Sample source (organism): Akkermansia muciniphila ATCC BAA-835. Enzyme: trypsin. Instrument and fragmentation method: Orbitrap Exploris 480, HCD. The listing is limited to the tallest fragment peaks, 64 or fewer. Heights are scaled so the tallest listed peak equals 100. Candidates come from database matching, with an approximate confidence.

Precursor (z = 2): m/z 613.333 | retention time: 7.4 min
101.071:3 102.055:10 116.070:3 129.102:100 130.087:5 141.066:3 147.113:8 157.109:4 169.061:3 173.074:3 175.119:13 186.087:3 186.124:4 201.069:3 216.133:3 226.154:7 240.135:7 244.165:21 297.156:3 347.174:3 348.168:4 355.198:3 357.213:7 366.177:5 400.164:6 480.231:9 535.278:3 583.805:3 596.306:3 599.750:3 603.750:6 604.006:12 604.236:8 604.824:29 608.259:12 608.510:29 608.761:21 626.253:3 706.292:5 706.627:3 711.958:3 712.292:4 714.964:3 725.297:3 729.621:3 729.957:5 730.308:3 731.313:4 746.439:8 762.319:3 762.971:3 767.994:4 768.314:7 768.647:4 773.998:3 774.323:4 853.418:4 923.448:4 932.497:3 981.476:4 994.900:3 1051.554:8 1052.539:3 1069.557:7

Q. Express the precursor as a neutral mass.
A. Take the m/z, subtract 1.00728, multiply what remains by 2, and you get 1224.651 Da.

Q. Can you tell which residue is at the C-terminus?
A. Arginine (R)

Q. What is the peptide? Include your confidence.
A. RHADCQIVKR
Confidence in the match: confident, 99%

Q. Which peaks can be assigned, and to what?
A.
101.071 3 imm(Q)
102.055 10 ?
116.070 3 ?
129.102 100 ?
130.087 5 ?
141.066 3 ?
147.113 8 ?
157.109 4 y(1)-H2O
169.061 3 ?
173.074 3 ?
175.119 13 y(1)
186.087 3 ?
186.124 4 ?
201.069 3 ?
216.133 3 ?
226.154 7 ?
240.135 7 ?
244.165 21 ?
297.156 3 ?
347.174 3 ?
348.168 4 ?
355.198 3 ?
357.213 7 ?
366.177 5 ?
400.164 6 ?
480.231 9 b(4)
535.278 3 y(9)²⁺
583.805 3 ?
596.306 3 ?
599.750 3 ?
603.750 6 ?
604.006 12 ?
604.236 8 ?
604.824 29 precursor-NH3²⁺
608.259 12 ?
608.510 29 ?
608.761 21 ?
626.253 3 ?
706.292 5 ?
706.627 3 ?
711.958 3 ?
712.292 4 ?
714.964 3 ?
725.297 3 ?
729.621 3 ?
729.957 5 ?
730.308 3 ?
731.313 4 ?
746.439 8 y(6)
762.319 3 ?
762.971 3 ?
767.994 4 ?
768.314 7 ?
768.647 4 ?
773.998 3 ?
774.323 4 ?
853.418 4 ?
923.448 4 b(8)
932.497 3 y(8)
981.476 4 ?
994.900 3 ?
1051.554 8 b(9)
1052.539 3 y(9)-NH3
1069.557 7 y(9)

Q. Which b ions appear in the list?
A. b4, b8 and b9.

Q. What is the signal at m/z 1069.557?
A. The signal at m/z 1069.557 is annotated y(9): the last 9 residues (HADCQIVKR), charge 1+.

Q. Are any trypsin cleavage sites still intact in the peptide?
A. 2 in total, after R1 and K9.